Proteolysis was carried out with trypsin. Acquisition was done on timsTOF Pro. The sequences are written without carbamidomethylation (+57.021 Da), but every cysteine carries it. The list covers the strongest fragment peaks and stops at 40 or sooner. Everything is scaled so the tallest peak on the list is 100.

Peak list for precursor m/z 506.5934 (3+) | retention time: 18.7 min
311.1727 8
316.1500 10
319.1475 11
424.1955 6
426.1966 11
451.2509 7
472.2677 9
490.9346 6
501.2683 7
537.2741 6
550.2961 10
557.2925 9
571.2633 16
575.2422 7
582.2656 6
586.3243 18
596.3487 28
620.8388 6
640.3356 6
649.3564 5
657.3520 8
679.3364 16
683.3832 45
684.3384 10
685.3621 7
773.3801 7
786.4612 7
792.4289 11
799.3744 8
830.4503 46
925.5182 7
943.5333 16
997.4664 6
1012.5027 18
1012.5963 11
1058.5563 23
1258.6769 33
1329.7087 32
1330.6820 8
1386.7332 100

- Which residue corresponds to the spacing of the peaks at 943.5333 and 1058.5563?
  Between the peaks lies a gap of 115.0230, matching aspartate (D), for which the residue mass is 115.0269.

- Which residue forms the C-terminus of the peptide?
  Lysine, symbol K.

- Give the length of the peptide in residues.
  Its length is 14 residues.

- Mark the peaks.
    316.1500 SLD internal
  472.2677 y8++
  575.2422 b6
  586.3243 y10++
  596.3487 y5
  620.8388 y11-H2O++
  683.3832 y6
  685.3621 y13-NH3++
  830.4503 y7
  925.5182 y8-H2O
  943.5333 y8
  1058.5563 y9
  1258.6769 y11
  1329.7087 y12
  1386.7332 y13

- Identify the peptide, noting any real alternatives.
  MGASLDIFSHQALK
Confidence: 90%
Alternatives: none in contention

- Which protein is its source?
  ATP:guanido phosphotransferase (Amuc_0058, B2ULB5), residues 295 to 308.

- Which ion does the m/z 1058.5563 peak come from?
  The peak at m/z 1058.5563 is y9: the last 9 residues (DIFSHQALK), charge 1+.

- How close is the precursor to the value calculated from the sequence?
  Using the theoretical m/z of 506.5975, one obtains an error of -8.2 ppm.